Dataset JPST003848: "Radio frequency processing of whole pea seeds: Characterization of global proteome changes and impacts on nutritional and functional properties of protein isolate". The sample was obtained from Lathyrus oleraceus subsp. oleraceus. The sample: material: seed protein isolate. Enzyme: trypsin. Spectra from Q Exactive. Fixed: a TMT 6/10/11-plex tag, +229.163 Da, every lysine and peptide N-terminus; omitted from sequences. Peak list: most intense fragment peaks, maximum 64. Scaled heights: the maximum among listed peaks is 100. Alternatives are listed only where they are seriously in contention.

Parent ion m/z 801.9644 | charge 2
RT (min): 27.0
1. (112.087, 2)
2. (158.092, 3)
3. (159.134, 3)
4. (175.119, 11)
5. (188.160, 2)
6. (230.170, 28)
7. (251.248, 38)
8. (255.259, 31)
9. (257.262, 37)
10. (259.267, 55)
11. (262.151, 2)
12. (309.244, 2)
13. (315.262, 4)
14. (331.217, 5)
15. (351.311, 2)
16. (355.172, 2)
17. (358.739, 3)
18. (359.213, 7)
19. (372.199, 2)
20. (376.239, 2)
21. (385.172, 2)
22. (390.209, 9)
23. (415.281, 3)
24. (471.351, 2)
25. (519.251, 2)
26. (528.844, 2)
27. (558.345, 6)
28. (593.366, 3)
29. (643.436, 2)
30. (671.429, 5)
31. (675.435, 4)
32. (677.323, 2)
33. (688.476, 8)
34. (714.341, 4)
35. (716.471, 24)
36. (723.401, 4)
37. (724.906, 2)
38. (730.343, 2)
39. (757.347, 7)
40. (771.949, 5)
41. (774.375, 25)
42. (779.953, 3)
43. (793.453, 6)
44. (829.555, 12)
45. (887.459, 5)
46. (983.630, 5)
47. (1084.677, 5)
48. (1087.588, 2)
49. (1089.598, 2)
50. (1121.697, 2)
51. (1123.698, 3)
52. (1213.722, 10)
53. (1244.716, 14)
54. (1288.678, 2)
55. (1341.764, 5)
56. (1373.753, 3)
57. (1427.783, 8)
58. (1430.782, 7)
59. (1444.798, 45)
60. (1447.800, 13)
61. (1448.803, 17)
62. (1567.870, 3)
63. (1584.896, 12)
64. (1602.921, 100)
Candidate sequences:
* EKIPGTEQSR, 0.99
Error: -0.0 ppm
Bonds covered: 9 of 9
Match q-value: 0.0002
Measured neutral mass: 1601.914 Da
Peaks accounted for: y1 at 175.119, y2 at 262.151, y3 at 390.209, y4 at 519.251, y6 at 677.323, y7 at 774.375, y8 at 887.459, y9 at 1244.716, b1 at 359.213, b2 at 716.471, b3 at 829.555, b5 at 983.630, b6 at 1084.677, b7 at 1213.722, y1-NH3 at 158.092, y3-H2O at 372.199, y7-NH3 at 757.347, a1 at 331.217, a2 at 688.476, p-NH3(2+) at 793.453, p at 1602.921, int. PGTE at 385.172, imm. R-NH3 at 112.087, tag ion at 230.170